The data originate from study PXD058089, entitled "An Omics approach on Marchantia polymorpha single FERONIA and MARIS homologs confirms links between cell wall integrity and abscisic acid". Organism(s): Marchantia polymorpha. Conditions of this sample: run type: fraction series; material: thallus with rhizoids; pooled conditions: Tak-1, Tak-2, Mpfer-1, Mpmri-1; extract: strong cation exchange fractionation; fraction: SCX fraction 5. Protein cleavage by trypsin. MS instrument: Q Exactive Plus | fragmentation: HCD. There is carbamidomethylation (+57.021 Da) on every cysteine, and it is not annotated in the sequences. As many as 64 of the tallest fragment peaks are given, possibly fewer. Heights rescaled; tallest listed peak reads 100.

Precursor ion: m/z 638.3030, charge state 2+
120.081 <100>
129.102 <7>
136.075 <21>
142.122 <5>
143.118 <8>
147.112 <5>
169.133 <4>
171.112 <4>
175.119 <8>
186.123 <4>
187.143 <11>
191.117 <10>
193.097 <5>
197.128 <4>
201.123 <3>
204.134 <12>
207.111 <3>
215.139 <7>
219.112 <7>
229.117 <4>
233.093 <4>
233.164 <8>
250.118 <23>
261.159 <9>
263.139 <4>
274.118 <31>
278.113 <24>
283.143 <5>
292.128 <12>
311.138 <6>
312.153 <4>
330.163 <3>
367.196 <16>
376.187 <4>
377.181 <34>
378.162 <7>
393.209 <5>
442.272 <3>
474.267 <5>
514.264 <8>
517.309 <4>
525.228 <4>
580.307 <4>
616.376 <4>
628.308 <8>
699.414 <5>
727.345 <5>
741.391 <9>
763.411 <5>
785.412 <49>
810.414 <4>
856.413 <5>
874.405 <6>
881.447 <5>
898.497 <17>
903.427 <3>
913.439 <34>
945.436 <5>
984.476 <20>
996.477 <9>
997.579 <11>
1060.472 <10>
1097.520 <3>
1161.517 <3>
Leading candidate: GSFAGDLNFYGK, probability 0.99
Theoretical neutral mass: 1274.5932 Da
Intensity explained: 48%
Bond coverage: 9 of 11
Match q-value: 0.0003
Residues whose order the peaks leave open: G1-F3
Peak labels: imm(F) (120.081), y1-18 (129.102), imm(Y) (136.075), y1 (147.112), y2-18 (186.123), FA-28 internal (191.117), DL-28 internal (201.123), y2 (204.134), FA internal (219.112), DL internal (229.117), b3-18 (274.118), FY-28 internal (283.143), b3 (292.128), FY internal (311.138), y3 (367.196), y4 (514.264), y5 (628.308), y6 (741.391), y7 (856.413), y8 (913.439), y9 (984.476)
Apparently also in the isolation window: NYVIPVDEIGR, charge 2, m/z 637.84; its peaks: y1 (175.119), b2 (278.113), b3 (377.181), y4 (474.267), y7 (785.412), y8 (898.497)